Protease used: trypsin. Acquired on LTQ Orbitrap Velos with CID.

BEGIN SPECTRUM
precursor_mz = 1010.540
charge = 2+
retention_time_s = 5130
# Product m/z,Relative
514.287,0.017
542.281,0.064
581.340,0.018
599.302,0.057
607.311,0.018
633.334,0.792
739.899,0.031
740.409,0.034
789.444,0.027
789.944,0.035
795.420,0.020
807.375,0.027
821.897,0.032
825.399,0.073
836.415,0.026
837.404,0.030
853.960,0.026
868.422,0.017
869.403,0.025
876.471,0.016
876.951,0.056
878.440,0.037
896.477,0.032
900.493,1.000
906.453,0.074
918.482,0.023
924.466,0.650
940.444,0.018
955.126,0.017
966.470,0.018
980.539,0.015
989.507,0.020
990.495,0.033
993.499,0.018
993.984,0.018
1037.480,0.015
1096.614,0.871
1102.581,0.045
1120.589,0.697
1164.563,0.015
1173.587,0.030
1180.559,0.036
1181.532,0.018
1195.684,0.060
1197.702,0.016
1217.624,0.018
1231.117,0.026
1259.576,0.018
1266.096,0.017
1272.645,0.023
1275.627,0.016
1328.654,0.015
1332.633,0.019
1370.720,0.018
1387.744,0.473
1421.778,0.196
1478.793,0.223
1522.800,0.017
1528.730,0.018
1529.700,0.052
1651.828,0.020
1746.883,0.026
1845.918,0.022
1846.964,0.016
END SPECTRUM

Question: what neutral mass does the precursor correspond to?
That works out to 2019.065 Da: (m/z − 1.00728) × 2.

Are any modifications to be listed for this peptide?
Modifications to report: none.

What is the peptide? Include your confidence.
LAEEVGPEVPVPGIPFDVR (99%)

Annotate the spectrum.
y(8) 900.493
y(10) 1096.614
y(5) 633.334
b(11) 1120.589
b(9) 924.466
b(14) 1387.744
y(14) 1478.793
y(13) 1421.778
b(9)-H2O 906.453
b(8) 825.399
b(5) 542.281
y(11) 1195.684
b(6) 599.302
b(11)-H2O 1102.581
y(15)^2+ 13C 789.944
a(9) 896.477
y(14)^2+ 739.899
y(15)^2+ 789.444
y(16)^2+ 853.960
b(17) 1746.883
y(17)^2+ 918.482
a(5) 514.287

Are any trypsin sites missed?
Zero missed sites.

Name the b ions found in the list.
b5, b6, b8, b9, b11, b14 and b17.

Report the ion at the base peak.
The m/z 900.493 peak is y(8), meaning the last 8 residues (PGIPFDVR), charge 1+.

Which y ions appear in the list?
y5, y8, y10, y11, y13, y14, y15, y16 and y17.